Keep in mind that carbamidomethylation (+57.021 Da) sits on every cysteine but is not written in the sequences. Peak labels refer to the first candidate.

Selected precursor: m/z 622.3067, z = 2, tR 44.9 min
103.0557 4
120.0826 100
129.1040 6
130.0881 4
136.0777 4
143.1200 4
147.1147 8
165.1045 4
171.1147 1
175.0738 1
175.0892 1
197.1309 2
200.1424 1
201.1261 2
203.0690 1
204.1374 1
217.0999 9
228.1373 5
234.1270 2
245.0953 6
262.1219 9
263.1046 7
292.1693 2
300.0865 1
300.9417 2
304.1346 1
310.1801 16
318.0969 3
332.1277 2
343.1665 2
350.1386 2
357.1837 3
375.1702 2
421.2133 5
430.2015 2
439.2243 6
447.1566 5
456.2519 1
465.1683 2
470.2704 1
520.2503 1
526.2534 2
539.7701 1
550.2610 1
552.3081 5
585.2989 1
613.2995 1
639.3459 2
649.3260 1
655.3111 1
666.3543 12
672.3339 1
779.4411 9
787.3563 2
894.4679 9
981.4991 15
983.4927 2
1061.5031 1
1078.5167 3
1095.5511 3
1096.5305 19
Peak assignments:
F immonium	120.0826
y1-H2O	129.1040
y1-NH3	130.0881
Y immonium	136.0777
y1	147.1147
internal-N(+0.98)S-CO	175.0738
internal-IN-CO	200.1424
internal-N(+0.98)S	203.0690
internal-IN	228.1373
b2-H2O	245.0953
b2	263.1046
y2-H2O	292.1693
internal-N(+0.98)SD-H2O	300.0865
y2	310.1801
internal-N(+0.98)SD	318.0969
b3-H2O	332.1277
internal-DIN	343.1665
b3	350.1386
internal-NLE	357.1837
y3-H2O	421.2133
internal-SDIN	430.2015
y3	439.2243
b4-H2O	447.1566
internal-DINL	456.2519
b4	465.1683
internal-INLE	470.2704
internal-NLEY	520.2503
y4	552.3081
prec-H2O++	613.2995
y5-NH3	649.3260
y5	666.3543
y6	779.4411
y7	894.4679
y8	981.4991
y9-H2O	1078.5167
y9	1096.5305
Putative peptide: FN(+0.98)SDINLEYK
Probability: 0.99
Formula: C56H82N12O20; Monoisotopic mass: 1242.5768 Da; Precursor error: +17.7 ppm; Explained intensity: 81%; Backbone bonds with an ion: 9 of 9; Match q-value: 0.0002

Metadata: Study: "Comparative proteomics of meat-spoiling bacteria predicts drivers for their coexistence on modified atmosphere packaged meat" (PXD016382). Sample details: material: bacterial cells; medium: meat simulation medium; time: exponential growth phase. Peptides were produced with trypsin as the protease. Measured on Q Exactive HF-X (HCD).